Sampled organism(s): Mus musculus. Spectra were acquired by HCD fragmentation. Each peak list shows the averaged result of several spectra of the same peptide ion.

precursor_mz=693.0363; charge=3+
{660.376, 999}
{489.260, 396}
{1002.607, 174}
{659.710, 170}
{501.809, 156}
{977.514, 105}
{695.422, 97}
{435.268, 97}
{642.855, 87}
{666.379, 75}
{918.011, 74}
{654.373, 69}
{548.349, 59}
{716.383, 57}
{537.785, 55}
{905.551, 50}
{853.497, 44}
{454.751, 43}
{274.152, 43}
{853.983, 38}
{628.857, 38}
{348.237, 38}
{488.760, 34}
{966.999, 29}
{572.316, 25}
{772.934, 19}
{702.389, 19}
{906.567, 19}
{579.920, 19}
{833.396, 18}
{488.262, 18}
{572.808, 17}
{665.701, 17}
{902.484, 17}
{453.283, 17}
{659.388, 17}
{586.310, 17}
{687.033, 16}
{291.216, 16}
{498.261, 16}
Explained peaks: 274.152 b1 | 291.216 y1 | 348.237 y2 | 435.268 y3 | 453.283 y7++ | 454.751 b6++ | 489.260 b7-H3PO4++ | 501.809 y8++ | 537.785 b8-H3PO4++ | 548.349 y4 | 586.310 b9-H3PO4++ | 642.855 b10-H3PO4++ | 660.376 prec-H3PO4+++ | 687.033 prec-H2O+++ | 695.422 y5 | 716.383 b11-H3PO4++ | 772.934 b12-H3PO4++ | 853.497 y14-H3PO4++ | 902.484 y14++ | 905.551 y7 | 906.567 y7 isotope | 977.514 b7-H3PO4 | 1002.607 y8
Match: [+144.1021]-ESTSSK[+144.1021]S[+79.9663]PPIFLSGK[+144.1021]
Assignment confidence: strong
Also possible: none close
Calculated mass: 2076.0870 Da | Share of listed intensity explained: 79% | Backbone bonds with an ion: 9 of 14 | Stretches of unproven order: S2-K6, P9-I10